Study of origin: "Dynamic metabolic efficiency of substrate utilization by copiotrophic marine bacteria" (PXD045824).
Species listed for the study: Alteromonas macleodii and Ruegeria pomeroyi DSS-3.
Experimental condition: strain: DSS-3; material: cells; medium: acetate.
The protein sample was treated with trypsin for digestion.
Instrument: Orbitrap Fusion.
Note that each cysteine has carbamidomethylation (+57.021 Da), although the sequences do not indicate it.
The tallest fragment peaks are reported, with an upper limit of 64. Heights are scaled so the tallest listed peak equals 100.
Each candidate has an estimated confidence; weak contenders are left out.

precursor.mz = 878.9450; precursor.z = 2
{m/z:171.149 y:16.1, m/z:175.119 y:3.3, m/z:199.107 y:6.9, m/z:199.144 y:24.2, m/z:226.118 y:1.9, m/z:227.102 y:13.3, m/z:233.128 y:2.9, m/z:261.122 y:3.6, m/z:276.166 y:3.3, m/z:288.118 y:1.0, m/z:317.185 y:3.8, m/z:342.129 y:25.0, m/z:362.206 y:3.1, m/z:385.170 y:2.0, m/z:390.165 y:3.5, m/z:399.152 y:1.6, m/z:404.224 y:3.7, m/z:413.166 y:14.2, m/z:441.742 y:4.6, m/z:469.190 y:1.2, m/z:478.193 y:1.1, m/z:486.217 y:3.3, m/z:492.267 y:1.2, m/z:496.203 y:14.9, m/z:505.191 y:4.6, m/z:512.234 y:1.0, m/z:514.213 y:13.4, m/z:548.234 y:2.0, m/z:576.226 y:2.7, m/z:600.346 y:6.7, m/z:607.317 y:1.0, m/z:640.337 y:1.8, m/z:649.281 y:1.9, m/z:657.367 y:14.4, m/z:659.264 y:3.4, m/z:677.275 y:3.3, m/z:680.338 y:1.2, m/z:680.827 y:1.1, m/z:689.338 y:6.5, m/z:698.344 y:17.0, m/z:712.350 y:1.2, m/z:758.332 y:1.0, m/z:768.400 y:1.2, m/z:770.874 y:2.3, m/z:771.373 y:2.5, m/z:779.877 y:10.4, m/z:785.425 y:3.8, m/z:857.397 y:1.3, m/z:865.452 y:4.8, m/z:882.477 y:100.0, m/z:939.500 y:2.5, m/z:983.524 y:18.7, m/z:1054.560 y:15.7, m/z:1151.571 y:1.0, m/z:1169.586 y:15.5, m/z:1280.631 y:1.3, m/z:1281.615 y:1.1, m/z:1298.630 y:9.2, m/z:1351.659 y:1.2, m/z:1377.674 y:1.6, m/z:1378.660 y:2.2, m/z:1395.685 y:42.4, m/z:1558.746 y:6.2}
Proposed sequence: VVYPEDATPQGPVQTR
Match confidence: confident
Close rivals: nothing close
Mods: none; Calculated monoisotopic mass: 1755.8792 Da; Explained intensity: 90%; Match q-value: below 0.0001; From protein: Lipoprotein, putative (SPO2166, Q5LRG2); Observed mass: 1755.875 Da; Residues the ladder does not order: P12-V13
Interpreted peaks: a_2 at 171.149 | y_1 at 175.119 | internal TP at 199.107 | b_2 at 199.144 | internal PQ at 226.118 | internal PE at 227.102 | internal YP-CO at 233.128 | internal YP at 261.122 | y_2 at 276.166 | internal DAT at 288.118 | internal PED at 342.129 | b_3 at 362.206 | internal DATP at 385.170 | internal YPE at 390.165 | y_3 at 404.224 | internal PEDA at 413.166 | y_8^2+ at 441.742 | y_9^2+ at 492.267 | internal YPED at 505.191 | internal PEDAT at 514.213 | y_5 at 600.346 | internal PQGPVQ at 607.317 | y_6-NH3 at 640.337 | y_6 at 657.367 | y_13-H2O^2+ at 689.338 | y_13^2+ at 698.344 | y_7-NH3 at 768.400 | y_14-H2O^2+ at 770.874 | y_14-H2O^2+ M+1 at 771.373 | y_14^2+ at 779.877 | y_7 at 785.425 | b_8-H2O at 857.397 | y_8-NH3 at 865.452 | y_8 at 882.477 | y_9 at 983.524 | y_10 at 1054.560 | y_11-H2O at 1151.571 | y_11 at 1169.586 | y_12-H2O at 1280.631 | y_12-NH3 at 1281.615 | y_12 at 1298.630 | y_13-H2O at 1377.674 | y_13-NH3 at 1378.660 | y_13 at 1395.685 | y_14 at 1558.746